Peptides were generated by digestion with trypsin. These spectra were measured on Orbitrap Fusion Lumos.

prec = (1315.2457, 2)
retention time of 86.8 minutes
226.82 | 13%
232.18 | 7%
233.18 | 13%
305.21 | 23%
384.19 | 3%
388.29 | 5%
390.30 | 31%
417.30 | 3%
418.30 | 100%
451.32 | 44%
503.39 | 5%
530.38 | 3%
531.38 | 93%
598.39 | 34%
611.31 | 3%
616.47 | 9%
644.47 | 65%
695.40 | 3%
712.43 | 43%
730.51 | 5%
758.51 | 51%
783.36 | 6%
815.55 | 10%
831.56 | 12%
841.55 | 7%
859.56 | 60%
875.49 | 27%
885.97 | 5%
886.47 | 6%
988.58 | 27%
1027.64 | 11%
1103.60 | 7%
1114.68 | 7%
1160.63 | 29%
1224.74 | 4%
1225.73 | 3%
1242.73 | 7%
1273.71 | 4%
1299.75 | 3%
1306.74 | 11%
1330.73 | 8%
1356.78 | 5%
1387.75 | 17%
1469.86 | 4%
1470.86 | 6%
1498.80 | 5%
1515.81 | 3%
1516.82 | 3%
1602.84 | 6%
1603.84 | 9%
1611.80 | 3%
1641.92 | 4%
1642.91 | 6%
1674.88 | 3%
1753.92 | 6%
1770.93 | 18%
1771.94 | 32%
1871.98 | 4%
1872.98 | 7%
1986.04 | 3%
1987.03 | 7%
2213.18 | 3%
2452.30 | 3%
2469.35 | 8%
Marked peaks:
451.32  y1 +K(tmtpro)
598.39  y2 +F
712.43  y3 +N
875.49  y4 +Y
988.58  y5 +L
1103.60  y6 +D
1160.63  y7 +G
1273.71  y8 +I
1330.73  y9 +G
1387.75  y10 +G
1515.81  y11 +Q
1602.84  y12 +S
1770.93  y14 +PA
885.97  y14²⁺
1871.98  y15 +T
1986.04  y16 +N
418.30  b1 +(tmtpro)-I
531.38  b2 +L
644.47  b3 +I
758.51  b4 +N
859.56  b5 +T
1027.64  b7 +PA
1114.68  b8 +S
1242.73  b9 +Q
1299.75  b10 +G
1356.78  b11 +G
1469.86  b12 +I
1641.92  b14 +GD
695.40  y3-NH3
1498.80  y11-NH3
1753.92  y14-NH3
841.55  b5-H2O
390.30  a1
503.39  a2
616.47  a3
730.51  a4
831.56  a5
1306.74  parent-NH3²⁺
384.19  internal NTPA
305.21  tag ion
886.47  y14²⁺ M+1
1470.86  b12 M+1
1516.82  y11 M+1
1603.84  y12 M+1
1642.91  b14 M+1
1771.94  y14 M+1
1872.98  y15 M+1
1987.03  y16 M+1
Sequence: (tmtpro)-ILINTPASQGGIGDLYNFK(tmtpro) (confidence 0.99)
Mods: a TMTpro tag on the N-terminus and a TMTpro tag on K19; Chemical formula: C108[13C]14H195N25[15N]4O34; Calculated monoisotopic mass: 2628.4772 Da; Error: -0.1 ppm; Neutral mass: 2628.477 Da; Stretches of unproven order: P6-A7